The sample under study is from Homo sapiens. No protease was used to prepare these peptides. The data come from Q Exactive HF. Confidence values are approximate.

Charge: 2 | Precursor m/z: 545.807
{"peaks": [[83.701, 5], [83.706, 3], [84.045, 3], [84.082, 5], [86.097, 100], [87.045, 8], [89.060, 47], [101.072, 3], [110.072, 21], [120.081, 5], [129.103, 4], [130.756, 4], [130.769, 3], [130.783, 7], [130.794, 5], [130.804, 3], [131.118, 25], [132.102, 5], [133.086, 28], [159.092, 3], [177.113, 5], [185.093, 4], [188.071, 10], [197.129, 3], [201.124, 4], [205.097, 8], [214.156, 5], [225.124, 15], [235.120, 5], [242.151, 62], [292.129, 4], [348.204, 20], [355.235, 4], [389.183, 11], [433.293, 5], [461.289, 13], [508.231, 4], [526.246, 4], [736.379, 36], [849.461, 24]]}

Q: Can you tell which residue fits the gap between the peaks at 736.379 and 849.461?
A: The difference is 113.082, which corresponds to leucine or isoleucine (L/I), residue mass 113.084.

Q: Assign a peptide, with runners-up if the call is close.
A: LQLPLHPSW
Estimated probability: 99%
Not ruled out: n/a

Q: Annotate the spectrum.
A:
  84.045 imm Q-NH3
  86.097 imm L/I
  101.072 imm Q
  110.072 imm H
  159.092 imm W
  185.093 int(PS)
  205.097 y1
  214.156 a2
  225.124 b2-NH3
  235.120 int(HP)
  242.151 b2
  292.129 y2
  348.204 int(PLH)
  355.235 b3
  389.183 y3
  461.289 int(LPLH)
  508.231 y4-H2O
  526.246 y4
  736.379 y6
  849.461 y7

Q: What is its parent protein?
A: Serum response factor-binding protein 1 (SRFBP1, Q8NEF9), residues 396 to 404.